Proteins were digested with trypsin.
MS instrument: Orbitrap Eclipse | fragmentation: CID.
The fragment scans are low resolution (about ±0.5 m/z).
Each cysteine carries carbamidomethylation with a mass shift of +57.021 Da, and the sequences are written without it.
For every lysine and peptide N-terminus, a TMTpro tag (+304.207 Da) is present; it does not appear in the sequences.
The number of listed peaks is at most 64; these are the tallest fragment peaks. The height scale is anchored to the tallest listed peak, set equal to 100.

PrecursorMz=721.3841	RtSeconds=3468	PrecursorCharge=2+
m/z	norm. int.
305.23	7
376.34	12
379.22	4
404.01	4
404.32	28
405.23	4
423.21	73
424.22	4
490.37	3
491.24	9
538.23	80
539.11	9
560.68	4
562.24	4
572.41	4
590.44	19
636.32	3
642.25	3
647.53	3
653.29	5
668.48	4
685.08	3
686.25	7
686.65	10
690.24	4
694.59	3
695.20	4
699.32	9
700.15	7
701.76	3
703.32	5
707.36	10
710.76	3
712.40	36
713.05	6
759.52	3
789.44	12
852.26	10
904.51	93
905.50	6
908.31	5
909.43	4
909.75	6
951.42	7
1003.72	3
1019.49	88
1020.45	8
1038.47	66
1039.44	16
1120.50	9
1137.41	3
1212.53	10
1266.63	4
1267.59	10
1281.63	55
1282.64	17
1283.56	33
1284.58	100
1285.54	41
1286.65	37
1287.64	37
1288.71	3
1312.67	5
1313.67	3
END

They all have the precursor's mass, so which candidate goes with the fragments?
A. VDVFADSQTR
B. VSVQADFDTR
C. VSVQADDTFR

The answer is VSVQADDTFR, option C.

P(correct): 99%
What each peak is: 904.51 -> b6, 1019.49 -> b7, 538.23 -> y4, 423.21 -> y3, 1038.47 -> y9, 712.40 -> parent-18^2, 404.32 -> b1, 590.44 -> b3, 1039.44 -> y9 isotope, 376.34 -> a1, 789.44 -> b5, 1267.59 -> b9, 707.36 -> y6-17, 852.26 -> y7, 491.24 -> b2, 539.11 -> y4 isotope, 1120.50 -> b8, 305.23 -> y2-17, 951.42 -> y8, 905.50 -> b6 isotope, 653.29 -> y5, 424.22 -> y3 isotope, 572.41 -> b3-18, 636.32 -> y5-17